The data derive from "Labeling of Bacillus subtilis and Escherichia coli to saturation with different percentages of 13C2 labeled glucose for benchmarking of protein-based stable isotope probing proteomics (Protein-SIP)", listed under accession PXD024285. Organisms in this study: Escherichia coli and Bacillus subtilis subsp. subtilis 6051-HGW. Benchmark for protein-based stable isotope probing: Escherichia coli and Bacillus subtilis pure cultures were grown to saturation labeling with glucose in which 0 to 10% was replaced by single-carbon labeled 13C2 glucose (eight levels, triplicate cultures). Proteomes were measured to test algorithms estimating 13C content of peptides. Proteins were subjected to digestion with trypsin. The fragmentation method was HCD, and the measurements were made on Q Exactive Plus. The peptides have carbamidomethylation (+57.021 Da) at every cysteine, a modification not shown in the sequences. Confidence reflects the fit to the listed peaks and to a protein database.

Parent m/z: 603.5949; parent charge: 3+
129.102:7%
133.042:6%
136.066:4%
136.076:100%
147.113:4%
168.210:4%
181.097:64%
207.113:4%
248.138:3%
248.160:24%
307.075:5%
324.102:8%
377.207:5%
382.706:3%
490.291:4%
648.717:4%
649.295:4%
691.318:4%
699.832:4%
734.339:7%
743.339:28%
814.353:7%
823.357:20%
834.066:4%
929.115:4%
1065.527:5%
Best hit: YCSTCNSHTAHLETK
ID confidence: 99%
Other possibilities: n/a
Modifications: only the fixed ones
Cleavages seen: 8 of 14
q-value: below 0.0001
Protein: Large ribosomal subunit protein bL33B (rpmGB, Q06798)
Species: Bacillus subtilis
Residues whose order the peaks leave open: C5-H11
Peak assignments: [(129.102, "y(1)-H2O"), (133.042, "imm C(cam)"), (136.076, "imm Y"), (147.113, "y(1)"), (248.160, "y(2)"), (324.102, "b(2)"), (377.207, "y(3)"), (490.291, "y(4)"), (649.295, "y(11)^2"), (691.318, "y(12)-NH3^2"), (699.832, "y(12)^2"), (734.339, "y(13)-H2O^2"), (743.339, "y(13)^2"), (814.353, "y(14)-H2O^2"), (823.357, "y(14)^2")]